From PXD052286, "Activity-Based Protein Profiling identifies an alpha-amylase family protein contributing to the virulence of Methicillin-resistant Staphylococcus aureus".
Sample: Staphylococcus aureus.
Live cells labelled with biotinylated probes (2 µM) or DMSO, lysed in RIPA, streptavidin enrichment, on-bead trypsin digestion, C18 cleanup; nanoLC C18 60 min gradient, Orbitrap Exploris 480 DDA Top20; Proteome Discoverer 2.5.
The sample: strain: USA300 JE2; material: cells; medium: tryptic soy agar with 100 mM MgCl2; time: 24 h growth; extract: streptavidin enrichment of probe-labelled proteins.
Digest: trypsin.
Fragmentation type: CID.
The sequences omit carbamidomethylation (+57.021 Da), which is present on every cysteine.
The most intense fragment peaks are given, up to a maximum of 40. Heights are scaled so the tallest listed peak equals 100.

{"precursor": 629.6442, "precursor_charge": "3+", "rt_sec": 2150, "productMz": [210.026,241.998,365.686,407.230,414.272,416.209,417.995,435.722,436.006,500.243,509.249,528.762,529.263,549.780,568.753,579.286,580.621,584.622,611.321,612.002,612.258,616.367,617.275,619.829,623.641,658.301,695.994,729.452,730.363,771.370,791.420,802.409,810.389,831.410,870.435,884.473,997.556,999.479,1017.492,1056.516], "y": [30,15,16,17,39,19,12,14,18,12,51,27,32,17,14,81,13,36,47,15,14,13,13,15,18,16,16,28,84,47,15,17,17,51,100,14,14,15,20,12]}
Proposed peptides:
- HIIYEDVWTPEDIEK, 0.90
Mods: none | Theoretical neutral mass: 1885.9098 Da | Precursor error: +0.5 ppm | Cleavages seen: 4 of 14 | Protein: 4,4'-diaponeurosporene oxygenase (crtP, Q99R73) | Measured neutral mass: 1885.911 Da
Peaks accounted for:
365.686  y6++
416.209  y7++
435.722  b7++
500.243  y8-H2O++
509.249  y8++
528.762  b8++
529.263  b8++ M+1
549.780  y9-H2O++
579.286  b9++
623.641  p-H2O+++
730.363  y6
771.370  b6
831.410  y7
870.435  b7
999.479  y8-H2O
1017.492  y8
1056.516  b8